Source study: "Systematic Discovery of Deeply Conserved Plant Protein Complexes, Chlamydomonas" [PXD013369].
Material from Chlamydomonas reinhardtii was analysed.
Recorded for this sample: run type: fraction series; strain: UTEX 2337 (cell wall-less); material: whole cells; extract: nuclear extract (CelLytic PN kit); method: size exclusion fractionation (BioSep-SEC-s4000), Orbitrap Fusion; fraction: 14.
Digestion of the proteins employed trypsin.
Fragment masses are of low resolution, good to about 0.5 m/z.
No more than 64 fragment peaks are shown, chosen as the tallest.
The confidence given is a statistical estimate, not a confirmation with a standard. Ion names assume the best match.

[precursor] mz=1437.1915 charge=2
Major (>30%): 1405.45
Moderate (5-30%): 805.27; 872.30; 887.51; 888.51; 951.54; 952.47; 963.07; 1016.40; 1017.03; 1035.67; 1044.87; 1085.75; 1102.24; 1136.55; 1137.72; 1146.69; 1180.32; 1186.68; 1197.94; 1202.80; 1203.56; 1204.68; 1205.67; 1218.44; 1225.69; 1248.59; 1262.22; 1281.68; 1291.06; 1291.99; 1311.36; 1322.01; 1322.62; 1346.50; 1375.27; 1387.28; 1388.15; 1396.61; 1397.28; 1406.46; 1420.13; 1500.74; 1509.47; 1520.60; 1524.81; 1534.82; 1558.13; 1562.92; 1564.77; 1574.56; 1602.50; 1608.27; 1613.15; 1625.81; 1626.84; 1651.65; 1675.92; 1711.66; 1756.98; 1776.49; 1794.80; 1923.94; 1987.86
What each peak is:
  951.54 y9
  1281.68 y12
  1524.81 y15
  1625.81 y16
  1987.86 y19
  1322.62 y26²⁺
  1248.59 b12
  1794.80 b18
  1203.56 b24²⁺
  952.47 y9 iso1
  1626.84 y16 iso1
Peptide call: TEGLLASDVSC[Carbamidomethyl]DTGSVTTKPSVTVSM[Oxidation]SK
Assignment confidence: probable, 90%
Formula: C117H201N31O48S2
Calculated monoisotopic mass: 2872.3682 Da
Precursor error: +0.1 ppm
Share of listed intensity explained: 18%
Bond coverage: 8 of 27
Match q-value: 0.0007
Source protein: Uncharacterized protein (CHLRE_07g321400v5, A0A2K3DJ22)
Location: 1718-1745
Taxon: Chlamydomonas reinhardtii
Neutral mass: 2872.368 Da